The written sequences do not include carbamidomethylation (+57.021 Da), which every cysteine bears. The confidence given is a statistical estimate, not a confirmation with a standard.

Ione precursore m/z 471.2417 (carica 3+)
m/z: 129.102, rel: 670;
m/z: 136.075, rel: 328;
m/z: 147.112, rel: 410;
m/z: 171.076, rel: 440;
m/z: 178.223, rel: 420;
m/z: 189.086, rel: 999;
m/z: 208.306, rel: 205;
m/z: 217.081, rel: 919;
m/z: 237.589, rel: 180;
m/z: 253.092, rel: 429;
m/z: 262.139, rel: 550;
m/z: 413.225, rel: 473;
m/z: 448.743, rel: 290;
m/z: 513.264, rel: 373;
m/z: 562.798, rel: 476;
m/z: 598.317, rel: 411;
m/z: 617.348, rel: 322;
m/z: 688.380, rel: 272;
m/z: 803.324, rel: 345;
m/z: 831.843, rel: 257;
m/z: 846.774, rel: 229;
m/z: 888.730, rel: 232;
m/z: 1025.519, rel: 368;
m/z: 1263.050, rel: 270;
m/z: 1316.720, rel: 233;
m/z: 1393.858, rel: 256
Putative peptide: SEAVEAHAEILDK (firm)
Mass error: +3.0 ppm
Explained intensity: 63%
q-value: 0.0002
Species: Mycolicibacterium smegmatis
Observed mass: 1410.703 Da
Matched peaks:
- 189.086: a2
- 217.081: b2
- 129.102: y1-H2O
- 262.139: y2
- 562.798: y10(2+)
- 413.225: y7(2+)
- 598.317: y11(2+)
- 147.112: y1
- 513.264: y9(2+)
- 1025.519: y9
- 617.348: y5
- 448.743: y8(2+)
- 688.380: y6

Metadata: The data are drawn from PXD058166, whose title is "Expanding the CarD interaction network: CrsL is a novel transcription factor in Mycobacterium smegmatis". Taxon: Mycolicibacterium smegmatis. The sample: material: cells; genotype: wild type (untagged); time: stationary phase (24 h); medium: Middlebrook 7H9 with 0.2% glycerol and 0.05% Tween 80; extract: anti-FLAG immunoprecipitation eluate. Proteolytic enzyme: trypsin. Mass spectrometer Orbitrap Fusion Lumos, fragmentation HCD.